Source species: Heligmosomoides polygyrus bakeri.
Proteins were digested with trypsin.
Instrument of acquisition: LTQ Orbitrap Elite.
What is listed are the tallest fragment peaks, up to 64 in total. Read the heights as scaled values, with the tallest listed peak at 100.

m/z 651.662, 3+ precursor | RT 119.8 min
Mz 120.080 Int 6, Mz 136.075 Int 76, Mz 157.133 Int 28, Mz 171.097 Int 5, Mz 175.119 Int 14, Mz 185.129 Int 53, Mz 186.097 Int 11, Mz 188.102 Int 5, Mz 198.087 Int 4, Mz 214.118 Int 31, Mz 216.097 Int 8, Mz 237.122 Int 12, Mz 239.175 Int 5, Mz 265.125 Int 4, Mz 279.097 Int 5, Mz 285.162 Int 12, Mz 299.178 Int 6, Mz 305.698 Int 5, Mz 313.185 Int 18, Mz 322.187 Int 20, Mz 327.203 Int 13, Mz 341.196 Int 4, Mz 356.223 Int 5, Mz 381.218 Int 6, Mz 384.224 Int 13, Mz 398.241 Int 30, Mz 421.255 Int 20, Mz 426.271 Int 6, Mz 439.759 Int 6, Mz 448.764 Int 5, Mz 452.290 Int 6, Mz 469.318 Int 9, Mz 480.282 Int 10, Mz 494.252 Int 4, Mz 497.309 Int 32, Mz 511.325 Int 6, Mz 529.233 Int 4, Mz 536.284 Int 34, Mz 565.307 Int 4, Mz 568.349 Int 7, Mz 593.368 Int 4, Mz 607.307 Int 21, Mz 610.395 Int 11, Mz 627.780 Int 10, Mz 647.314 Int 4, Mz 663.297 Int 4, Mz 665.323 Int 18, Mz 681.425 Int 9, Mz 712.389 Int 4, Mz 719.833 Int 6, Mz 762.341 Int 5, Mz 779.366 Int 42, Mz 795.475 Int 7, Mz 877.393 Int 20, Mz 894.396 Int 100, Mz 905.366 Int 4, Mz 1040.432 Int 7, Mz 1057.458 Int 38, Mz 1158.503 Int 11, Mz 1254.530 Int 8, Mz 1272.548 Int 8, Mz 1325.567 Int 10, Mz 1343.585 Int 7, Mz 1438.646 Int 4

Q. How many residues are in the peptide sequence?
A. Residues: 17.

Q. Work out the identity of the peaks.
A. 894.396 y(7), 136.075 Y immonium, 185.129 b(2), 779.366 y(6), 1057.458 y(8), 536.284 y(4), 497.309 b(5), 214.118 internal VN, 398.241 b(4), 157.133 a(2), 421.255 y(3), 322.187 y(2), 313.185 internal VNV, 665.323 y(5), 175.119 y(1), 327.203 internal NVL, 384.224 internal AVNV, 610.395 b(6), 1158.503 y(9), 1325.567 y(11)-18, 480.282 b(5)-17, 627.780 y(10)-18^2, 681.425 b(7), 1254.530 y(10)-18, 1272.548 y(10), 216.097 internal NT, 795.475 b(8), 1343.585 y(11), 1040.432 y(8)-17, 381.218 b(4)-17, 120.080 F immonium, 719.833 y(12)-18^2, 426.271 internal VNVL, 279.097 internal YD, 762.341 y(6)-17, 188.102 internal NT-28, 198.087 internal NT-18, 593.368 b(6)-17, 663.297 y(11)-18^2, 647.314 y(5)-18, 529.233 y(8)^2, 1438.646 y(12)-18

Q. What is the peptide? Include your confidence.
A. LAVNVLANTYDNEDVFR (prob. 99%)

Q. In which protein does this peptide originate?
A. GLOBIN domain-containing protein (HPBE_LOCUS14590, A0A183G0G6), residues 91 to 107 (shared; other genes: 2).

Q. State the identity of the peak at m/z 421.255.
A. m/z 421.255 is y(3): the last 3 residues (VFR), charge 1+.

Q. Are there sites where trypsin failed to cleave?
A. None present.

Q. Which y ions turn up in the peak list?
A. y1, y2, y3, y4, y5, y6, y7, y8, y9, y10 and y11.